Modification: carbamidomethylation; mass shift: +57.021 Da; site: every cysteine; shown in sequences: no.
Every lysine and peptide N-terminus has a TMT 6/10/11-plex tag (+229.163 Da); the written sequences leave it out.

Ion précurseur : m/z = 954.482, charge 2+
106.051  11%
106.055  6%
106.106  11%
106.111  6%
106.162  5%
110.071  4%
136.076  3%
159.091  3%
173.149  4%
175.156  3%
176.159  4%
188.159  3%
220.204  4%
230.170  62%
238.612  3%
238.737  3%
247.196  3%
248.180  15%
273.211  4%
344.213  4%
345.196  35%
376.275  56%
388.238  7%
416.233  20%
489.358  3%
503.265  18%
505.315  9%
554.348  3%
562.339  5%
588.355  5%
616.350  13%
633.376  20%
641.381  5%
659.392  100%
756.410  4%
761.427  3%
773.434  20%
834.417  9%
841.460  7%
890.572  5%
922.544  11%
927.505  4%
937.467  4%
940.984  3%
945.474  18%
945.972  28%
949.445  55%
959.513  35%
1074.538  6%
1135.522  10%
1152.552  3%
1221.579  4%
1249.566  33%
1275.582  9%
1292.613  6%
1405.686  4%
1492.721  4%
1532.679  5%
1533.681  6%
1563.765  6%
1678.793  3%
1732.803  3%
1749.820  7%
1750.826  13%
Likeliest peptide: DASLW[Dioxidation]DWNPGEK
ID confidence: very likely, 90%
Competing matches: -
PTMs: dioxidation on W5 | Bonds covered: 11 of 11 | From protein: WD40 repeat domain-containing protein (DQK91_09075, A0A6P1ZGB4) | Protein's organism: Oceanidesulfovibrio marinus | Observed mass: 1906.949 Da | Order taken from the database: none
Interpreted peaks: 659.392 -> y4, 230.170 -> intact tag, 376.275 -> y1, 949.445 -> b6, 959.513 -> y6, 345.196 -> b1, 1249.566 -> b8, 945.972 -> p-NH3++, 773.434 -> y5, 416.233 -> b2, 945.474 -> p-H2O++, 503.265 -> b3, 616.350 -> b4, 1135.522 -> b7, 1275.582 -> y8-NH3, 834.417 -> b5, 505.315 -> y2, 388.238 -> a2, 1074.538 -> y7, 1563.765 -> y11, 1292.613 -> y8, 1533.681 -> b11 iso1, 1532.679 -> b11, 562.339 -> y3, 588.355 -> a4, 641.381 -> y4-H2O, 1492.721 -> y10, 756.410 -> y5-NH3, 1405.686 -> y9, 159.091 -> immonium W

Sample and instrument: Organism of origin: Oceanidesulfovibrio marinus. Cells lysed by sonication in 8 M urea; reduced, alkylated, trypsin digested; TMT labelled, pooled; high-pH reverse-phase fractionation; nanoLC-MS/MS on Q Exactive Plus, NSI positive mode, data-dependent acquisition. Recorded for this sample: run type: fraction series; strain: CS1; material: cells. Digested with trypsin. Run on Q Exactive Plus, fragmented with HCD.